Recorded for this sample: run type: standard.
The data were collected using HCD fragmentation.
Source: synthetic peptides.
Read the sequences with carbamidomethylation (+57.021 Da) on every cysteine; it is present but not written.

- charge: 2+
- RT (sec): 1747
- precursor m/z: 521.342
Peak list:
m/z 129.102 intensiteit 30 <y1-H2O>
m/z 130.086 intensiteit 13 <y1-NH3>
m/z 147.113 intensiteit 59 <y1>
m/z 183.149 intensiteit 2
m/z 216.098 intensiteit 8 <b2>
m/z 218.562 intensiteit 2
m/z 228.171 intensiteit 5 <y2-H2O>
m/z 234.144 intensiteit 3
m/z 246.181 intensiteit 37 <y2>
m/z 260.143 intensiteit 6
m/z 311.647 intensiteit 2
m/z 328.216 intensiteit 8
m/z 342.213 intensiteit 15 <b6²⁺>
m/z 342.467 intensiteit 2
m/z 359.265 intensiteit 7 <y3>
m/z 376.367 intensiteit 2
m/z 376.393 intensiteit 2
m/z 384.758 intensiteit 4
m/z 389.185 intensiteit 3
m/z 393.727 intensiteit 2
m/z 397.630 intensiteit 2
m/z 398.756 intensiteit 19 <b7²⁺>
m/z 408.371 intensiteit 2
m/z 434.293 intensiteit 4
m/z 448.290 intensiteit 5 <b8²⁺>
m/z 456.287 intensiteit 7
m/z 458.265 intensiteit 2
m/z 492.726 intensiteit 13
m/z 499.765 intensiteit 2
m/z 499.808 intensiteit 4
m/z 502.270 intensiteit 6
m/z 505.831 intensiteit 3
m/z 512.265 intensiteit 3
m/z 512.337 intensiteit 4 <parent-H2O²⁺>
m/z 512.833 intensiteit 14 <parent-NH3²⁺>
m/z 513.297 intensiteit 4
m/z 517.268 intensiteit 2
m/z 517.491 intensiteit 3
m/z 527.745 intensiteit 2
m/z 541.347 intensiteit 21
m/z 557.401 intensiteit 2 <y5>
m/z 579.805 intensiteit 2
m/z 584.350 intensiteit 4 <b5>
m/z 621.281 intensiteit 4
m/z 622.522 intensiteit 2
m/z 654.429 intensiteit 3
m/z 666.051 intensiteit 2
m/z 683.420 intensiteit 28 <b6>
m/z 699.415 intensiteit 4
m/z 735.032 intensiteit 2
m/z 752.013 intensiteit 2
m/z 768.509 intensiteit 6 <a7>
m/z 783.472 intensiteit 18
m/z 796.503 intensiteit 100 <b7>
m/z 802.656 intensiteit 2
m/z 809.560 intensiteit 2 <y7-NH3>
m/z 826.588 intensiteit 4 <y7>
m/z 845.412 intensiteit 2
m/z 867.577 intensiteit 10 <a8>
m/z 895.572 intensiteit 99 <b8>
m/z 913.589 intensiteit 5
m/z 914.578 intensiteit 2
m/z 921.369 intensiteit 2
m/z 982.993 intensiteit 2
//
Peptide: SQLRVVIVK
Match confidence: confident
Alternatives: none
Calculated mass: 1040.6706 Da
Backbone bonds with an ion: 6 of 8
Precursor neutral mass: 1040.669 Da